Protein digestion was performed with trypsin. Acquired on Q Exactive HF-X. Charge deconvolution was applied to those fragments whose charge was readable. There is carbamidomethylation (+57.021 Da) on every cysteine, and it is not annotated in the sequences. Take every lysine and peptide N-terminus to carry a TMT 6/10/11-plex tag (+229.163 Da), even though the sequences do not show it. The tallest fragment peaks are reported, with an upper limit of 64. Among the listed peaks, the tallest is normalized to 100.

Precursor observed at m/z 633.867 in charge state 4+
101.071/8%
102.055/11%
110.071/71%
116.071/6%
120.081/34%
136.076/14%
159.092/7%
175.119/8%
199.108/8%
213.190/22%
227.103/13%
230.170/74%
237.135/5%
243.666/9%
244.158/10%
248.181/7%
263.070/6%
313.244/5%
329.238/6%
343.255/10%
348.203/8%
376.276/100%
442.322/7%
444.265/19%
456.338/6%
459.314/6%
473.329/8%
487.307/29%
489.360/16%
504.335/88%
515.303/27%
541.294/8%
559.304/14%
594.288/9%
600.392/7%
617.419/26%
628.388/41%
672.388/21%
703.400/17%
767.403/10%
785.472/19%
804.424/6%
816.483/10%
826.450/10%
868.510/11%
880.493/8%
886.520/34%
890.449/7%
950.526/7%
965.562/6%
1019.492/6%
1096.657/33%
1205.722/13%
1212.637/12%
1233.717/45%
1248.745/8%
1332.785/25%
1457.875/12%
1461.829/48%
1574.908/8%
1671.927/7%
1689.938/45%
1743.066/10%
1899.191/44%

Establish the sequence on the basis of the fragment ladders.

For the precursor at m/z 633.867 in charge state 4+, the neutral mass is 2531.439 Da.

Take water plus a proton (19.018) as the start and read the y series from the C-terminus:
y1 376.276: +357.258 = K(+229.16)
y2 504.335: +128.059 = Q
y3 617.419: +113.084 = L/I
From the end of the y ladder to the whole peptide (MH+): 1915.03 = a gap, not read here

b-ion ladder, read starting at the N-terminus, from a single proton (1.007):
b ion 559.304: +558.297 = a gap, not read here
b ion 672.388: +113.084 = L/I
b ion 785.472: +113.084 = L/I
b ion 886.520: +101.048 = T
b ion 1096.657: +210.137 = perhaps L/I + P (order unknown)
b ion 1233.717: +137.060 = H
b ion 1332.785: +99.068 = V
b ion 1461.829: +129.044 = E
b ion 1574.908: +113.079 = L/I
b ion 1689.938: +115.030 = D

Given the precursor mass, the b ion at 1689.938 and the y ion at 617.419 break bonds that are 226.10 apart: perhaps E + P (order unknown)

Partial sequence: [558.297]LLT[210.137]HVELD[226.10]LQK. Any L could be I.

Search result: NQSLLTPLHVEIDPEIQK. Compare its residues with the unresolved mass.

Gap 558.297 -> (tmt)-NQS (558.296)
Gap 210.137 -> PL (210.137)
Gap 226.10 -> PE (226.095)
The whole peptide comes to 2531.436 Da, against 2531.439 measured.

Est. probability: 0.99
Annotated peaks:
101.071,imm. Q
102.055,imm. E
110.071,imm. H
199.108,int. TP
227.103,int. PE
230.170,cleaved tag
237.135,int. HV
244.158,y2-NH3 2+
348.203,int. PLH
376.276,y1
487.307,y2-NH3
504.335,y2
541.294,b3-H2O
559.304,b3
600.392,y3-NH3
617.419,y3
672.388,b4
785.472,b5
868.510,b6-H2O
886.520,b6
965.562,b7-H2O
1096.657,b8
1205.722,a9
1233.717,b9
1332.785,b10
1461.829,b11
1574.908,b12
1671.927,b13-H2O
1689.938,b13